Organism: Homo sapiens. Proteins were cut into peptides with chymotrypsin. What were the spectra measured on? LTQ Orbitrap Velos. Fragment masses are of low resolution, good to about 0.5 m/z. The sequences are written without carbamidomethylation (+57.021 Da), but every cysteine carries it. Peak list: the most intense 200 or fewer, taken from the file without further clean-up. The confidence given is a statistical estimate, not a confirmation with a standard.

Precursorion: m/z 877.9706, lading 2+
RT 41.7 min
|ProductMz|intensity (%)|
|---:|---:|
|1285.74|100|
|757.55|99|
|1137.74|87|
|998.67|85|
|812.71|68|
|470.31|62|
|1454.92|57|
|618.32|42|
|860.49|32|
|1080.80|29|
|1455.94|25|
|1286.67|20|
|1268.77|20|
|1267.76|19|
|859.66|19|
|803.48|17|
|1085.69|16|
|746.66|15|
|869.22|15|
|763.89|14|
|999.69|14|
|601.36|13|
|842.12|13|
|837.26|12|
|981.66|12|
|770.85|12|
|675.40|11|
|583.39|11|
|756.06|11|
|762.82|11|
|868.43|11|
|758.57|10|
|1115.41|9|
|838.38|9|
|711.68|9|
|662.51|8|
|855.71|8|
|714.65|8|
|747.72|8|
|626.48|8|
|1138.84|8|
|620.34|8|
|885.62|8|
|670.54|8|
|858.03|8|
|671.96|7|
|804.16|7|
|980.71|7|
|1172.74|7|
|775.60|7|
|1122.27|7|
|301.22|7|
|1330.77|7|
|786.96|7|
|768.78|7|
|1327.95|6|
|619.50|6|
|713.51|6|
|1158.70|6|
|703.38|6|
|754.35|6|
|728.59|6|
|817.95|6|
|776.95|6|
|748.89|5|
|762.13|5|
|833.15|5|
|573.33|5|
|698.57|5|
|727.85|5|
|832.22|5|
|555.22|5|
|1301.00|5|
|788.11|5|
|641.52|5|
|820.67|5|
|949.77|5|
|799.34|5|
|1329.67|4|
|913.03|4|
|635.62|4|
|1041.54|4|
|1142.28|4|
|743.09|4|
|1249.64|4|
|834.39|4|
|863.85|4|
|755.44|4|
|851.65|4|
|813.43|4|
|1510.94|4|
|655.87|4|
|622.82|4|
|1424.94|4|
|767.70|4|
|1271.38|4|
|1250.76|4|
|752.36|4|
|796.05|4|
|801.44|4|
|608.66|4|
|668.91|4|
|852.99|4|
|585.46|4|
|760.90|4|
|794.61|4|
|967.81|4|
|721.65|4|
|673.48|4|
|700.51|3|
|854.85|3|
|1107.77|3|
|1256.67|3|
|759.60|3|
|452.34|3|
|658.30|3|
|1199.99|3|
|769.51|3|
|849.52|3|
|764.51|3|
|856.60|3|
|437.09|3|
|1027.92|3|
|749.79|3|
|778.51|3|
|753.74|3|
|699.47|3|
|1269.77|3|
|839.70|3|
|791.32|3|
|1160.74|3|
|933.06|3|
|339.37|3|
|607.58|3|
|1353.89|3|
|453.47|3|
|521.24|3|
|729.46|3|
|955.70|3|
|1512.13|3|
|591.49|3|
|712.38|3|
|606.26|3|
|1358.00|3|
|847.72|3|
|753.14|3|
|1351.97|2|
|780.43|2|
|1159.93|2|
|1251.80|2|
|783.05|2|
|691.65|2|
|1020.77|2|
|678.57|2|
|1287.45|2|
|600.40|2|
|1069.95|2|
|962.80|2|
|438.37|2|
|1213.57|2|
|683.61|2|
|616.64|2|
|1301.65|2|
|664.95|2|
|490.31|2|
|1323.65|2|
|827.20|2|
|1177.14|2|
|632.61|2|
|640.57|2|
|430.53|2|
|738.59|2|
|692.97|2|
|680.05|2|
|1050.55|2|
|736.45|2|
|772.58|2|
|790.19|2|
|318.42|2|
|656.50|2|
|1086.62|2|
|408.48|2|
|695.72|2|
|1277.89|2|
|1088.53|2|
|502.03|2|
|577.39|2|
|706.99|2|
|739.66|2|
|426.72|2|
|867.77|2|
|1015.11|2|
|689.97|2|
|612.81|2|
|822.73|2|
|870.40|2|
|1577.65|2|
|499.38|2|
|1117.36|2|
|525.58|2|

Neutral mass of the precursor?
From (m/z − 1.00728) × 2 we get 1753.927 Da.

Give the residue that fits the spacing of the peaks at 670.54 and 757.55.
For a gap of 87.01, the match is serine (S), with residue mass 87.03.

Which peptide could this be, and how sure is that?
DNAPGYGPIISSLPQLL 99%

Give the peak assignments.
301.22 (b3); 452.34 (y4-H2O); 470.31 (y4); 583.39 (y5); 600.40 (b6-H2O); 601.36 (b6-NH3); 618.32 (b6); 619.50 (b6 iso1); 658.30 (b7-NH3); 670.54 (y6); 675.40 (b7); 757.55 (y7); 758.57 (y7 iso1); 868.43 (b9-NH3); 869.22 (prec-H2O++); 998.67 (b10); 999.69 (b10 iso1); 1080.80 (y10); 1085.69 (b11); 1086.62 (b11 iso1); 1137.74 (y11); 1138.84 (y11 iso1); 1172.74 (b12); 1267.76 (b13-H2O); 1268.77 (b13-NH3); 1269.77 (b13-NH3 iso1); 1285.74 (b13); 1286.67 (b13 iso1); 1454.92 (y14); 1455.94 (y14 iso1)

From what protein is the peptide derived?
Cleavage and polyadenylation specificity factor subunit 5 (NUDT21, O43809), residues 203 to 219.